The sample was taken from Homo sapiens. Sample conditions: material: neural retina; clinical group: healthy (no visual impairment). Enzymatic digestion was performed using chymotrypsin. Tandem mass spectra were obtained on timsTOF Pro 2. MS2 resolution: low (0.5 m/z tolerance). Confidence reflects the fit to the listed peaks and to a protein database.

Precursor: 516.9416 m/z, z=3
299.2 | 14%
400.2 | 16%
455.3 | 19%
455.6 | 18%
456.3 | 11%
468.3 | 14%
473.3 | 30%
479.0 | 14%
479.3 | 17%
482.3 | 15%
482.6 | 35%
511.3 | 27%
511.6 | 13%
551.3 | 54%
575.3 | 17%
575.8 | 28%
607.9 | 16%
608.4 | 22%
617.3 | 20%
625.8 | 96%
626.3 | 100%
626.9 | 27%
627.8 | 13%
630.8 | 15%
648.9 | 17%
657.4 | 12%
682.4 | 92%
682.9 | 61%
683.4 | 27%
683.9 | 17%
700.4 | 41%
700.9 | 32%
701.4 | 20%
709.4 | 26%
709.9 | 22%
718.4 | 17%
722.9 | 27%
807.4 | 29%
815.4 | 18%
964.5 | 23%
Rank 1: NALTGKDSTRGVAKM - 0.90
Elemental formula: C63H113N21O22S
Theoretical neutral mass: 1547.8090 Da
Precursor mass error: -3.9 ppm
Explained intensity: 37%
Bonds covered: 5 of 14
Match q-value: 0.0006
Organism: Homo sapiens
Peptide ends: one end was not made by the enzyme
Ion assignments:
299.2 | 14% "b3"
400.2 | 16% "b4"
455.3 | 19% "none"
455.6 | 18% "none"
456.3 | 11% "none"
468.3 | 14% "none"
473.3 | 30% "none"
479.0 | 14% "none"
479.3 | 17% "none"
482.3 | 15% "none"
482.6 | 35% "y9^2"
511.3 | 27% "prec-H2O^3"
511.6 | 13% "none"
551.3 | 54% "b11^2"
575.3 | 17% "y11^2"
575.8 | 28% "none"
607.9 | 16% "none"
608.4 | 22% "none"
617.3 | 20% "none"
625.8 | 96% "y12^2"
626.3 | 100% "none"
626.9 | 27% "none"
627.8 | 13% "none"
630.8 | 15% "none"
648.9 | 17% "none"
657.4 | 12% "none"
682.4 | 92% "y13^2"
682.9 | 61% "none"
683.4 | 27% "none"
683.9 | 17% "none"
700.4 | 41% "b7 or b14^2"
700.9 | 32% "none"
701.4 | 20% "none"
709.4 | 26% "none"
709.9 | 22% "none"
718.4 | 17% "none"
722.9 | 27% "none"
807.4 | 29% "none"
815.4 | 18% "none"
964.5 | 23% "y9"